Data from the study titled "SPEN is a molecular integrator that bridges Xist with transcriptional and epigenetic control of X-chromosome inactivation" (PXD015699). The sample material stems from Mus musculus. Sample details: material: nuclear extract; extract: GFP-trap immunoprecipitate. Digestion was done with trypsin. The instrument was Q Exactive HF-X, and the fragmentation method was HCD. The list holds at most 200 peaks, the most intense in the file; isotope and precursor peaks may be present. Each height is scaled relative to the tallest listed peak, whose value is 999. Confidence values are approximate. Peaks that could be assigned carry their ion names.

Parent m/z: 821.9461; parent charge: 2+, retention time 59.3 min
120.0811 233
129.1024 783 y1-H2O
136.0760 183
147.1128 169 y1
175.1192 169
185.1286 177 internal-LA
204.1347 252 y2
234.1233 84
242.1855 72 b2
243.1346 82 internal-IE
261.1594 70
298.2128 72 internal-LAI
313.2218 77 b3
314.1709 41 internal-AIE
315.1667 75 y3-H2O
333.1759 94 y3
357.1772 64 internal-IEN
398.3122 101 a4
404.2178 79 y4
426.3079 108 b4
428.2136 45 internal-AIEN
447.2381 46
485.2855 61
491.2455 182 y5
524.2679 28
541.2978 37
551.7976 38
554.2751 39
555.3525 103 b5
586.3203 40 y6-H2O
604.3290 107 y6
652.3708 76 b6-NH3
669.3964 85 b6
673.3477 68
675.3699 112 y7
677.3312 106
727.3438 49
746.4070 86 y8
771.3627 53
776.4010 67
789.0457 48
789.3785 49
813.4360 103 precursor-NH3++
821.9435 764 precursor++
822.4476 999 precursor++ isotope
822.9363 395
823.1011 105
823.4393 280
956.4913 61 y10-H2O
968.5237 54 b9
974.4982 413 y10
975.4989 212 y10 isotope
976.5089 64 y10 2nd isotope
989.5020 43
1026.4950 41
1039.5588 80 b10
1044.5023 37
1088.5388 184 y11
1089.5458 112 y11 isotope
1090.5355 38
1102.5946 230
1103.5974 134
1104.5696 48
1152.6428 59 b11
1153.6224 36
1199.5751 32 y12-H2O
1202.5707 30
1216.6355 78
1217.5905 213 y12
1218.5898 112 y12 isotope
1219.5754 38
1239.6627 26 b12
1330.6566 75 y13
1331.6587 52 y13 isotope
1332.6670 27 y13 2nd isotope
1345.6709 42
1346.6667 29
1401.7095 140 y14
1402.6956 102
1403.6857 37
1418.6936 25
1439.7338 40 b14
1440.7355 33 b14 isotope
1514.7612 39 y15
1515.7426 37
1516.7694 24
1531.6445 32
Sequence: KLAIENPMAALSAEGK
Conf.: very strong
Modified residues: none
Precursor mass error: +1.0 ppm
Explained intensity: 68%
Source protein: Sal-like protein 4 (Sall4, Q8BX22)
Residues: 942-957
Organism: Mus musculus
Observed mass: 1641.878 Da
Stretches of unproven order: P7-M8